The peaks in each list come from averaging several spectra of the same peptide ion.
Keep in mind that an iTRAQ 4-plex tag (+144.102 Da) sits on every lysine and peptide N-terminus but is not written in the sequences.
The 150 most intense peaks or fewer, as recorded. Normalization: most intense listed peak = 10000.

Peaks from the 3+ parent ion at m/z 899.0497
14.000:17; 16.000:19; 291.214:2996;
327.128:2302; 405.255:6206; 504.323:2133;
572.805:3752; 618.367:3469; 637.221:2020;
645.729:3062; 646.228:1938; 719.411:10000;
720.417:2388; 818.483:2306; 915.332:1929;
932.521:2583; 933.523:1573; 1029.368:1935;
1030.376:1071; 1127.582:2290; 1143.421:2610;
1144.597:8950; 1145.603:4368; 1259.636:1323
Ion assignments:
291.214  y1
405.255  y2
504.323  y3
618.367  y4
719.411  y5
818.483  y6
932.521  y7
1144.597  y9
572.805  y9++
915.332  b6
1029.368  b7
1143.421  b8
1127.582  y9-NH3
327.128  internal NPD
720.417  y5 13C
933.523  y7 13C
1030.376  b7 13C
1145.603  y9 13C
Top hit: YMMDDDNNM[+15.9949]M[+15.9949]NPDNVTNVNK
ID confidence: almost certain
Modifications: oxidation on M9 and oxidation on M10
Chemical formula: C102[13C]6H171N29[15N]2O41S4
Calculated mass: 2694.1274 Da
Share of listed intensity explained: 88%
Cleavages seen: 11 of 19

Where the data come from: Sample source (organism): Plasmodium falciparum. Fragment ions were generated by HCD.